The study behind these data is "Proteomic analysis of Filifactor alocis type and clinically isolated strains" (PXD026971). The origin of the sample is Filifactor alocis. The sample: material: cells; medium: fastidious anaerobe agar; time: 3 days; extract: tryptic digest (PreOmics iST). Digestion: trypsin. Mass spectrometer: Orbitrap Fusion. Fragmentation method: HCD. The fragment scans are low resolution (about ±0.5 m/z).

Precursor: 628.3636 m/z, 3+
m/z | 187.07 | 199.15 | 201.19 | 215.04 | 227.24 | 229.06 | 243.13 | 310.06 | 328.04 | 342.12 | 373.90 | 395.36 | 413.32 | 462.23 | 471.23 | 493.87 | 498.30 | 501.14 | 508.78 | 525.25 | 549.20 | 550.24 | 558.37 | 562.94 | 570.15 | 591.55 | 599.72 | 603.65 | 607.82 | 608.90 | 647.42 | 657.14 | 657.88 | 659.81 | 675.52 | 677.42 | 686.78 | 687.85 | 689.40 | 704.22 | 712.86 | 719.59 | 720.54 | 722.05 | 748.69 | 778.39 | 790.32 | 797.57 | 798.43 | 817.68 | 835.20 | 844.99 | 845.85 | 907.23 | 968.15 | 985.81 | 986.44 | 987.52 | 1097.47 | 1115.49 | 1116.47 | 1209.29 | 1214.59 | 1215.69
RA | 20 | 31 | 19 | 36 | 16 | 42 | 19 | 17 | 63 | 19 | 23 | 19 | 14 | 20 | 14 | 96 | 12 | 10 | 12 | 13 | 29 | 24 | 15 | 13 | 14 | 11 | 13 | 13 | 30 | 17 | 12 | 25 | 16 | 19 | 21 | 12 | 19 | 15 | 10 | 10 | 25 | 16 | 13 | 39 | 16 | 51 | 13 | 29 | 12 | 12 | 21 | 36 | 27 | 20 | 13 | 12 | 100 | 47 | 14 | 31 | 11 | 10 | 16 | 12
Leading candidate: VDLIEVVEPVTVKN[Deamidated]TVK (95%)
Mods: deamidation on N14 | Molecular formula: C85H147N19O28 | Theoretical neutral mass: 1882.0663 Da | Precursor mass error: +1.4 ppm | Matched intensity: 52% | Bond coverage: 11 of 16 | Residues whose order the peaks leave open: V1-D2, P9-V10, N14-K17
Fragment matches:
462.23	y4
689.40	y6 +VK
790.32	y7 +T
986.44	y9 +PV
493.87	y9++
1115.49	y10 +E
558.37	y10++
1214.59	y11 +V
607.82	y11++
657.14	y12++ +V
722.05	y13++ +E
778.39	y14++ +I
835.20	y15++ +L
215.04	b2 +VD
328.04	b3 +L
570.15	b5 +IE
647.42	b12++
229.06	y2-NH3
1097.47	y10-H2O
310.06	b3-H2O
187.07	a2
987.52	y9 iso1
1116.47	y10 iso1
1215.69	y11 iso1